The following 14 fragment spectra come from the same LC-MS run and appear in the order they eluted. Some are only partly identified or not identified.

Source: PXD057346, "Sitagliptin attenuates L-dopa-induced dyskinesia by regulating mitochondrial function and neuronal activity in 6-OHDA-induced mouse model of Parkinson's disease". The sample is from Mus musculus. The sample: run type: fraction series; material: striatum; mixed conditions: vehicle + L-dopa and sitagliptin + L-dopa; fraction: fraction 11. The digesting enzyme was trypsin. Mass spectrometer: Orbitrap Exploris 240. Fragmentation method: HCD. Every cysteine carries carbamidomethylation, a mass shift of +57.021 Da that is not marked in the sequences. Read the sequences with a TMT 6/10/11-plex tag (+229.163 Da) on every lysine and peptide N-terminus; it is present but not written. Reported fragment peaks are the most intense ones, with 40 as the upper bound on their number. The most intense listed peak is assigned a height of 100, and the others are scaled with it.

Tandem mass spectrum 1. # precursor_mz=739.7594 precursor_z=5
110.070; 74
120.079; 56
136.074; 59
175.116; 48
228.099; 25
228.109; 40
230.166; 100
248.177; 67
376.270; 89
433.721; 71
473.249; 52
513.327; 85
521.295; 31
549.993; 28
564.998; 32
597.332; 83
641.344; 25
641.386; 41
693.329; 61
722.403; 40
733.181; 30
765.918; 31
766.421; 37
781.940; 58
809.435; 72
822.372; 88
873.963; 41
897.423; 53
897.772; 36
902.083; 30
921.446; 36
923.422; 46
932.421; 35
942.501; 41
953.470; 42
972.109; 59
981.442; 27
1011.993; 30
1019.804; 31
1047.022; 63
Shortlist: unassigned

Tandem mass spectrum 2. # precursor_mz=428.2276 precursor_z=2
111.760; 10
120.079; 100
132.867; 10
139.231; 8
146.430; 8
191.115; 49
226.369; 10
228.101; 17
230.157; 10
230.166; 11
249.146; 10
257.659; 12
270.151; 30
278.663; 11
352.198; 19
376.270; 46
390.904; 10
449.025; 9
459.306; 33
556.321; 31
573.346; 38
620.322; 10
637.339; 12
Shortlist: unidentified

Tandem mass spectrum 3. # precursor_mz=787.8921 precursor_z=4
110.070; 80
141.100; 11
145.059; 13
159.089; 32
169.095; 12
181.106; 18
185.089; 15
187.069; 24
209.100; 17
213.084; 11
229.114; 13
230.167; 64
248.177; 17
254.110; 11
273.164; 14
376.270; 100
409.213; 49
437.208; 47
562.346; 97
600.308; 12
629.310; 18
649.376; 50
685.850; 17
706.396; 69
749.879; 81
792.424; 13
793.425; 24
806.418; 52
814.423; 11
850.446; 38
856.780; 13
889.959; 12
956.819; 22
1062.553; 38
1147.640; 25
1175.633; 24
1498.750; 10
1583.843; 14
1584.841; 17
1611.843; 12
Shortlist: no confident match

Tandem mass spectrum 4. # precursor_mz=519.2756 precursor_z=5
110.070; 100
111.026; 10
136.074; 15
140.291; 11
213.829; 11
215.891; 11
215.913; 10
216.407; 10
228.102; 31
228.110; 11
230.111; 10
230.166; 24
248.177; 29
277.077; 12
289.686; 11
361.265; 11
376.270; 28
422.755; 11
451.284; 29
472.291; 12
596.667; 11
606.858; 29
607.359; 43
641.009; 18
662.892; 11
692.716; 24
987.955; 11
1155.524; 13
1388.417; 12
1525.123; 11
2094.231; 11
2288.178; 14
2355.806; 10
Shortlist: no peptide assigned

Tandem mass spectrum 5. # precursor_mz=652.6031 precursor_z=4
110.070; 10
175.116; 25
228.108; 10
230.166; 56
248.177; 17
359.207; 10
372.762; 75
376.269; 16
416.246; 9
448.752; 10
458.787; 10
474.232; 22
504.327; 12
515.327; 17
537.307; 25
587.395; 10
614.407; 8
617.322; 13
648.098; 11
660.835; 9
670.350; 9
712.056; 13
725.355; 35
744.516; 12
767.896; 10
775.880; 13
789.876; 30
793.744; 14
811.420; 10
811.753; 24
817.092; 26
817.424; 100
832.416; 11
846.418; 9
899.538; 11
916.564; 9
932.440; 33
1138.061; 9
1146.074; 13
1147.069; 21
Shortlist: unidentified

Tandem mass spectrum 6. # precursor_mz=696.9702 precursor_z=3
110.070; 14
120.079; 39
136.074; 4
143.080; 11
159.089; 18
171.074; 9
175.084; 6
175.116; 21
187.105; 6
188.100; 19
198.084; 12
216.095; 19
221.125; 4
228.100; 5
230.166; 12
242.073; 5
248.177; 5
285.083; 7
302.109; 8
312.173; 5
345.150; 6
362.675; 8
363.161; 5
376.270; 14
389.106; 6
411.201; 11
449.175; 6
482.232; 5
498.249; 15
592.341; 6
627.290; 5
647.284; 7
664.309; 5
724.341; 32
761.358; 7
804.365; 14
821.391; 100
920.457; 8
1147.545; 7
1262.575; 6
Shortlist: unassigned

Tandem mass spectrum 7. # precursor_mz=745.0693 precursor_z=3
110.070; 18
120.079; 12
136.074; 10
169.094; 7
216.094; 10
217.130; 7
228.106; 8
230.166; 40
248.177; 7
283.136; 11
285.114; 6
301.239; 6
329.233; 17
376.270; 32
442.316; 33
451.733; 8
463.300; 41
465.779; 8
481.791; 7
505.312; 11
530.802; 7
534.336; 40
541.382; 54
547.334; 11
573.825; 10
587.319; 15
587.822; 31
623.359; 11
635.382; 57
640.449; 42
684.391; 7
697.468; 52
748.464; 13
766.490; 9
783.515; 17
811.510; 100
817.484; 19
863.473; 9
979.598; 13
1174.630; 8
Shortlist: no reliable match

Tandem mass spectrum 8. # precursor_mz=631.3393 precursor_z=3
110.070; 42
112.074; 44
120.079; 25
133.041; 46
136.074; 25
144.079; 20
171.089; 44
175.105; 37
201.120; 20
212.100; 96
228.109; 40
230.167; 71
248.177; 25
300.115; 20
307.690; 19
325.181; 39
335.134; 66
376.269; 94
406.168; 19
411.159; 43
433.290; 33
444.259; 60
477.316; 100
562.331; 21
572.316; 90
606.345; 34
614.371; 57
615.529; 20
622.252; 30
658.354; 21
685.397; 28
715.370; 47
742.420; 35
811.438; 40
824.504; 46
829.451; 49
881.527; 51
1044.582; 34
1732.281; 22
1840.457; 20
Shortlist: unidentified

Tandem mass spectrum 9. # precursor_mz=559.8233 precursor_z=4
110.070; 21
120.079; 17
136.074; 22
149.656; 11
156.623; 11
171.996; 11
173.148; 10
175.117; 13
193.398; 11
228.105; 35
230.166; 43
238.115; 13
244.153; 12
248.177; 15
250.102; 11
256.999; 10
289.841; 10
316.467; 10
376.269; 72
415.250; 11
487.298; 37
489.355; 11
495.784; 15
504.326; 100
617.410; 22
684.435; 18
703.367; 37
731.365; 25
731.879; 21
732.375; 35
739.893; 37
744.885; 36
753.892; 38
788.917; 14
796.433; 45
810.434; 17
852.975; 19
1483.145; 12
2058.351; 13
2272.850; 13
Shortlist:
- GVTEDYLRLETLIQK: 98%
Error: -10.7 ppm; Residues whose order the peaks leave open: G1-T3, E4-D5, Y6-E10
Labelled peaks:
504.326 y2+
376.269 y1+
230.166 cleaved tag
753.892 b11++
487.298 b3+
703.367 b10++
744.885 b11-H2O++
731.365 b5+
617.410 y3+
136.074 Imm-Y
810.434 b12++
244.153 y2-NH3++

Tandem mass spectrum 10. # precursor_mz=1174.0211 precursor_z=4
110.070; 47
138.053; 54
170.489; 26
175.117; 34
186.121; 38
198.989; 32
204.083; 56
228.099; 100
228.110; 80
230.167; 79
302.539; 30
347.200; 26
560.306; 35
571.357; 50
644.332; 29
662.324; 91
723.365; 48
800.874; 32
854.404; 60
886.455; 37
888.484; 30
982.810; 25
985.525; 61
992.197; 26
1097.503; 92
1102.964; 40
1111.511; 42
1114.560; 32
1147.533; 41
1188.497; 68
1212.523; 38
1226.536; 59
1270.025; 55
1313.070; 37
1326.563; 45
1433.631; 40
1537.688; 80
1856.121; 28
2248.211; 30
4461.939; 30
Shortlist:
- AM[Oxidation]YDYSAQDEDEVSFRDGDYIVNVQPIDDGWMYGTVQR: 60%
- none of these: 40%
Labelled peaks:
1097.503 y9+
662.324 b4-CH4SO+
1537.688 y13+
230.167 cleaved tag
854.404 y7+
1226.536 b9-CH4SO+
723.365 y6+
1111.511 b8-CH4SO+
1212.523 y10+
560.306 y5+
175.117 y1+
Likely also present: IIDEEGVESINDMFHENAM[Oxidation]LQTENNNLR (3+, m/z 1174.21): b3+ 571.357, b6+ 886.455, b7+ 985.525, b8+ 1114.560

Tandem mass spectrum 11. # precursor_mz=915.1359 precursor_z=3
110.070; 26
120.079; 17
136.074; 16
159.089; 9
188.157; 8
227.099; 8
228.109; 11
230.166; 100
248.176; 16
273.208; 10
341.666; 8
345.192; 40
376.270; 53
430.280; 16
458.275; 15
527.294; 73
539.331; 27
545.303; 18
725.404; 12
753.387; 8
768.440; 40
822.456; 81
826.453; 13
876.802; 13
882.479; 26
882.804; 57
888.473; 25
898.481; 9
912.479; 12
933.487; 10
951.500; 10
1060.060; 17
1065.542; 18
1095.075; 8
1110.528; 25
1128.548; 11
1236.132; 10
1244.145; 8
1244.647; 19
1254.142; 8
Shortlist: unassigned

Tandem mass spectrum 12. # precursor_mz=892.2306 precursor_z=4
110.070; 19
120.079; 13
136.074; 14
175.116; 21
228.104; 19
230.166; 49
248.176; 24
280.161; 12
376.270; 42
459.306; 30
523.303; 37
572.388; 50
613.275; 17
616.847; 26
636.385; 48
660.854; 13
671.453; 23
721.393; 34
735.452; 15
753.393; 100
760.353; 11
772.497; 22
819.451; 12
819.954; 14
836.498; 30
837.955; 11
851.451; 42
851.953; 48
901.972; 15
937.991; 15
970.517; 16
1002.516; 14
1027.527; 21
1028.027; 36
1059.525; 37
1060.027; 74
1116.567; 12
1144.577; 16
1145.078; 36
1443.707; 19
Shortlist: unidentified

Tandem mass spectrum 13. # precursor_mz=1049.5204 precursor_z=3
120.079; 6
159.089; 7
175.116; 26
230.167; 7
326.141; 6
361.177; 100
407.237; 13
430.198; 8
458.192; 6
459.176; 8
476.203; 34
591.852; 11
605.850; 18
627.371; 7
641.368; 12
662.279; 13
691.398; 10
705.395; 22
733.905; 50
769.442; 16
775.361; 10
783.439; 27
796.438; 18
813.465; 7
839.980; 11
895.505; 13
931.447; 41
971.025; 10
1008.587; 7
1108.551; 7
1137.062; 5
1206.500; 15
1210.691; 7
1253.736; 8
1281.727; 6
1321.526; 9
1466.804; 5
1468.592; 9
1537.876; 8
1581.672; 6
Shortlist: unassigned

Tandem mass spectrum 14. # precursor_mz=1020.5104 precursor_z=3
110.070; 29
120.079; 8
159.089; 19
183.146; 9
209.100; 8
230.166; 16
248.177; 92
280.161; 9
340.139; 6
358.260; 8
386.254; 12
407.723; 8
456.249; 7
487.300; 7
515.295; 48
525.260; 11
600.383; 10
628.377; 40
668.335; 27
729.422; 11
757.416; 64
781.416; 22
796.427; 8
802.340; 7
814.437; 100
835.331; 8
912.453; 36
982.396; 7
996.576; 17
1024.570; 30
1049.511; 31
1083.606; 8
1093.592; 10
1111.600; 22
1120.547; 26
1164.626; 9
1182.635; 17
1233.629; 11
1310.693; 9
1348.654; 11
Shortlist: not identified